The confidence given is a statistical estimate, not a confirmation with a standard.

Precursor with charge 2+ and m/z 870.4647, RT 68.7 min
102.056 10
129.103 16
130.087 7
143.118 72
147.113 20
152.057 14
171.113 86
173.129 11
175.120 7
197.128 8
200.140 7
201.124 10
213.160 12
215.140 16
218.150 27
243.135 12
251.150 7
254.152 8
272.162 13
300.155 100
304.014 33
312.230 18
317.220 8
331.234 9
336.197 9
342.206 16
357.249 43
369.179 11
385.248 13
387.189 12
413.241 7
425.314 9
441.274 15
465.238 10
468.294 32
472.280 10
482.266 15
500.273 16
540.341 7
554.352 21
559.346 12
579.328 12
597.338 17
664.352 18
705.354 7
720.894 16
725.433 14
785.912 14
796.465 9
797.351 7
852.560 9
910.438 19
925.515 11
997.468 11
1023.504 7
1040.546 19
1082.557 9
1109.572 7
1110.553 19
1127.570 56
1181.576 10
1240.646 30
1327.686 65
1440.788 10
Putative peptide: GIEISLSDEAKEHIAK, very strong
Molecular formula: C75H126N20O27
Mass error: +2.7 ppm
Assignments:
300.155 → b3
171.113 → b2
143.118 → a2
1327.686 → y12
1127.570 → y10
468.294 → y4
1240.646 → y11
218.150 → y2
147.113 → y1
1110.553 → y10-NH3
1040.546 → y9
664.352 → y12 2+
597.338 → y5
500.273 → b5
129.103 → y1-H2O
215.140 → int. IE-CO
720.894 → y13 2+
482.266 → b5-H2O
725.433 → y6
272.162 → a3
385.248 → a4
579.328 → y5-H2O
243.135 → int. IE
925.515 → y8
997.468 → b10-H2O
201.124 → y2-NH3
102.056 → Imm-E
1440.788 → y13
472.280 → a5
796.465 → y7
331.234 → y3
1109.572 → y10-H2O
1023.504 → y9-NH3
251.150 → int. HI
200.140 → y2-H2O
705.354 → b13 2+
413.241 → b4
130.087 → y1-NH3

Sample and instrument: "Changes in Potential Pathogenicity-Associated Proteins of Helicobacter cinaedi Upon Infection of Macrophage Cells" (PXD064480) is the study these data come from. Sample origin: Helicobacter cinaedi CCUG 18818 = ATCC BAA-847. Enzyme: trypsin. MS/MS acquired on Q Exactive HF.